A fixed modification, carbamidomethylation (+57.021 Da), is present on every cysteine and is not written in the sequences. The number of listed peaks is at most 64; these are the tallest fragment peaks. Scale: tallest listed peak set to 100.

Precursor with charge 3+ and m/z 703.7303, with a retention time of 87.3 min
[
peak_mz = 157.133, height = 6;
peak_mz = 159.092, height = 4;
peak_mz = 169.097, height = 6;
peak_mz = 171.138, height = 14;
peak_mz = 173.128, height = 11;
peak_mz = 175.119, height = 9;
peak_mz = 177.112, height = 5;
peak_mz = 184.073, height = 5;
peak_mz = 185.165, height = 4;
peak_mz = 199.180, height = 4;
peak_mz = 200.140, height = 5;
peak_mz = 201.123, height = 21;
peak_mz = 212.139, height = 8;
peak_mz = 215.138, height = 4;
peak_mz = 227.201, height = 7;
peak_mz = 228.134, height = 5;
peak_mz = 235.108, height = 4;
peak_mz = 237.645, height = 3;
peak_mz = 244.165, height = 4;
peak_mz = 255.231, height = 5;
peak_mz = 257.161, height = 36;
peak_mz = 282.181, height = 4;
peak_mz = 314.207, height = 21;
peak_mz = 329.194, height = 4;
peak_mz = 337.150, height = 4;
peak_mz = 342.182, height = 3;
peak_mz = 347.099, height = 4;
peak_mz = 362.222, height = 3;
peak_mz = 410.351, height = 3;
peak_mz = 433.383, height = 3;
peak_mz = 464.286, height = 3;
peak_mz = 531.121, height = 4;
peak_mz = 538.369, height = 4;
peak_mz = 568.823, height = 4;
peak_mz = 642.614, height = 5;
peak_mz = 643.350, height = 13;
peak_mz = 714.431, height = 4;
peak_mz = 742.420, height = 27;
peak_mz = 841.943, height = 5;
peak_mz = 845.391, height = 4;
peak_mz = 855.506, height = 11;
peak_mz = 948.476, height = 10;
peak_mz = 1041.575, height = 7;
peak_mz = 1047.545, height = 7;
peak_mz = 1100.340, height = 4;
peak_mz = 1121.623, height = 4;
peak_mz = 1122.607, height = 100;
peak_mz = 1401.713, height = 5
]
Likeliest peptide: SILLPALSLCDAIVNSLGPR
How sure: very high
Other possibilities: -
Mods: only the fixed ones
Theoretical neutral mass: 2108.1664 Da
Bond coverage: 10 of 19
Taxon: Drosophila melanogaster
Neutral mass: 2108.169 Da
Stretches of unproven order: S1-I2, P5-L7, S8-C10, D11-A12, N15-L17, G18-P19
Assigned peaks:
[
peak_mz = 157.133, height = 6, annotation = none;
peak_mz = 159.092, height = 4, annotation = none;
peak_mz = 169.097, height = 6, annotation = none;
peak_mz = 171.138, height = 14, annotation = none;
peak_mz = 173.128, height = 11, annotation = a2;
peak_mz = 175.119, height = 9, annotation = y1;
peak_mz = 177.112, height = 5, annotation = none;
peak_mz = 184.073, height = 5, annotation = none;
peak_mz = 185.165, height = 4, annotation = none;
peak_mz = 199.180, height = 4, annotation = none;
peak_mz = 200.140, height = 5, annotation = none;
peak_mz = 201.123, height = 21, annotation = b2;
peak_mz = 212.139, height = 8, annotation = none;
peak_mz = 215.138, height = 4, annotation = none;
peak_mz = 227.201, height = 7, annotation = none;
peak_mz = 228.134, height = 5, annotation = none;
peak_mz = 235.108, height = 4, annotation = none;
peak_mz = 237.645, height = 3, annotation = none;
peak_mz = 244.165, height = 4, annotation = none;
peak_mz = 255.231, height = 5, annotation = none;
peak_mz = 257.161, height = 36, annotation = none;
peak_mz = 282.181, height = 4, annotation = LPA internal;
peak_mz = 314.207, height = 21, annotation = b3;
peak_mz = 329.194, height = 4, annotation = y3;
peak_mz = 337.150, height = 4, annotation = none;
peak_mz = 342.182, height = 3, annotation = none;
peak_mz = 347.099, height = 4, annotation = CDA internal;
peak_mz = 362.222, height = 3, annotation = none;
peak_mz = 410.351, height = 3, annotation = none;
peak_mz = 433.383, height = 3, annotation = none;
peak_mz = 464.286, height = 3, annotation = none;
peak_mz = 531.121, height = 4, annotation = none;
peak_mz = 538.369, height = 4, annotation = none;
peak_mz = 568.823, height = 4, annotation = none;
peak_mz = 642.614, height = 5, annotation = none;
peak_mz = 643.350, height = 13, annotation = y6;
peak_mz = 714.431, height = 4, annotation = none;
peak_mz = 742.420, height = 27, annotation = y7;
peak_mz = 841.943, height = 5, annotation = y16²⁺;
peak_mz = 845.391, height = 4, annotation = none;
peak_mz = 855.506, height = 11, annotation = y8;
peak_mz = 948.476, height = 10, annotation = none;
peak_mz = 1041.575, height = 7, annotation = y10;
peak_mz = 1047.545, height = 7, annotation = none;
peak_mz = 1100.340, height = 4, annotation = none;
peak_mz = 1121.623, height = 4, annotation = none;
peak_mz = 1122.607, height = 100, annotation = none;
peak_mz = 1401.713, height = 5, annotation = y13
]

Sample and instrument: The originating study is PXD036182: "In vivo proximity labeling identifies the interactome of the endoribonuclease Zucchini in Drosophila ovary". In terms of species, the sample is from Drosophila melanogaster. Experimental condition: material: ovary; genotype: transgenic Zucchini-TurboID; treatment: bait: Zucchini-TurboID; extract: streptavidin-enriched biotinylated peptides. Peptides were produced with trypsin as the protease. The instrument in this experiment was Orbitrap Eclipse; ions were fragmented by HCD.